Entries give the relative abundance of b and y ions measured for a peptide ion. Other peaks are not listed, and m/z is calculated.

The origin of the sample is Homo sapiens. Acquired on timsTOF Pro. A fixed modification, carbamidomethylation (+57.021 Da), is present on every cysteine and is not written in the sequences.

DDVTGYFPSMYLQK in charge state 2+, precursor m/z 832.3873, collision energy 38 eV
231.061|100 = b2
431.177|53 = b4
551.319|31 = y4
651.262|67 = b6
798.330|53 = b7
866.444|41 = y7
1013.512|67 = y8

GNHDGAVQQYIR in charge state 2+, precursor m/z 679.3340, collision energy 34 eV
309.131|50 = b3
424.158|100 = b4
579.325|46 = y4
651.284|50 = b7
707.383|63 = y5
806.452|33 = y6
934.510|63 = y8
1049.537|51 = y9

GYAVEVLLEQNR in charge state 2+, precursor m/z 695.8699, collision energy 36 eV
546.263|100 = y4
619.309|52 = b6
659.347|49 = y5
772.431|64 = y6
845.477|41 = b8
871.500|39 = y7
1000.542|34 = y8
1099.611|16 = y9
1102.578|72 = b10
1170.648|70 = y10